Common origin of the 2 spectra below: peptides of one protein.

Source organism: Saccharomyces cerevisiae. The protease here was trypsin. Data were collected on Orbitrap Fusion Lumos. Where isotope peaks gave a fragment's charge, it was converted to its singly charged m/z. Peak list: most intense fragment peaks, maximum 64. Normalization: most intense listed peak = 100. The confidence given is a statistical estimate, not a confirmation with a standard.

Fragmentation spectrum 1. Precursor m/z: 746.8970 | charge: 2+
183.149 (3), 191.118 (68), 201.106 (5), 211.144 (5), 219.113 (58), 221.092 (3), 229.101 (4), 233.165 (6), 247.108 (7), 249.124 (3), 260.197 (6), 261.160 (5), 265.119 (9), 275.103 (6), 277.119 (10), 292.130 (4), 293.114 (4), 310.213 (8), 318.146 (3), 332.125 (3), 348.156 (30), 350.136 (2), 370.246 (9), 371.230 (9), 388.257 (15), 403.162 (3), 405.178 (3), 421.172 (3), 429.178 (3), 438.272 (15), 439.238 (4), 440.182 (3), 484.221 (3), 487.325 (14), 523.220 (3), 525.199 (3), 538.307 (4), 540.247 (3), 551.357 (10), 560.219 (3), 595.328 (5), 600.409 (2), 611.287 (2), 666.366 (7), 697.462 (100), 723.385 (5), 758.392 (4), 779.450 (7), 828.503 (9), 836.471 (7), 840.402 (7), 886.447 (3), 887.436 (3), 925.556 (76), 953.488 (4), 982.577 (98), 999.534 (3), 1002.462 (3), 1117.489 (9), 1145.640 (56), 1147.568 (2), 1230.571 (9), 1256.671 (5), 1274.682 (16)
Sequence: AFEYGPMPLVQIK - confident, 99%
Matched peaks: 260.197 y(2), 388.257 y(3), 487.325 y(4), 600.409 y(5), 697.462 y(6), 828.503 y(7), 925.556 y(8), 982.577 y(9), 1145.640 y(10), 1274.682 y(11), 219.113 b(2), 348.156 b(3), 370.246 y(3)-H2O, 371.230 y(3)-NH3, 1256.671 y(11)-H2O, 191.118 a(2), 183.149 internal-PL-CO, 201.106 internal-PM-CO, 211.144 internal-PL, 221.092 internal-YG, 229.101 internal-PM, 249.124 internal-FE-CO, 265.119 internal-EY-CO, 275.103 internal-EY-H2O, 277.119 internal-FE, 293.114 internal-EY, 310.213 internal-PLV, 318.146 internal-YGP, 332.125 internal-EYG-H2O, 350.136 internal-EYG, 438.272 internal-PLVQ, 439.238 internal-PMPL, 440.182 internal-FEY, 538.307 internal-PMPLV, 551.357 internal-PLVQI, 666.366 internal-PMPLVQ

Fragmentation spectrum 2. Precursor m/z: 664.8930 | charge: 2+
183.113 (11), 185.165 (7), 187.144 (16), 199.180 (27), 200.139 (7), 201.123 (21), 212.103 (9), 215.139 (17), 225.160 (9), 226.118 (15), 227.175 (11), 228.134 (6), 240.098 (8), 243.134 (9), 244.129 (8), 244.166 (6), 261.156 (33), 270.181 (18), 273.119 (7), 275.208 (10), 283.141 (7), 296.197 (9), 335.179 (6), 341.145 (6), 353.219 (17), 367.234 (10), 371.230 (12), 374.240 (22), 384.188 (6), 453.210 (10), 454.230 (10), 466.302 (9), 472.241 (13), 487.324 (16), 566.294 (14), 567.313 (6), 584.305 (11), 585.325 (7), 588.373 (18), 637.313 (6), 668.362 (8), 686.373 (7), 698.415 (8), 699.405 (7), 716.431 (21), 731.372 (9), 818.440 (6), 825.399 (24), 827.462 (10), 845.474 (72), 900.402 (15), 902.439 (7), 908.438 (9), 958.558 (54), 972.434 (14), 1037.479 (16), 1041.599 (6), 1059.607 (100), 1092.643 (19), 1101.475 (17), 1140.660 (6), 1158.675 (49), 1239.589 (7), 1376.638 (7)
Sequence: AVVTLEQTLINK - confident, 99%
Matched peaks: 261.156 y(2), 374.240 y(3), 487.324 y(4), 588.373 y(5), 716.431 y(6), 845.474 y(7), 958.558 y(8), 1059.607 y(9), 1158.675 y(10), 270.181 b(3), 371.230 b(4), 244.129 y(2)-NH3, 698.415 y(6)-H2O, 699.405 y(6)-NH3, 827.462 y(7)-H2O, 1041.599 y(9)-H2O, 1140.660 y(10)-H2O, 353.219 b(4)-H2O, 466.302 b(5)-H2O, 183.113 internal-VT-H2O, 187.144 internal-TL-CO, 199.180 internal-LI-CO, 200.139 internal-IN-CO, 201.123 internal-VT, 215.139 internal-TL, 227.175 internal-LI, 228.134 internal-IN, 243.134 internal-LE, 472.241 internal-TLEQ

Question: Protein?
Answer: ARF guanine-nucleotide exchange factor 2 (GEA2, P39993).

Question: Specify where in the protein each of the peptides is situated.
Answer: AFEYGPMPLVQIK (883-895), AVVTLEQTLINK (1309-1320).

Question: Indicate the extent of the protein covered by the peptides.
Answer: 25 of its 1459 residues (2%).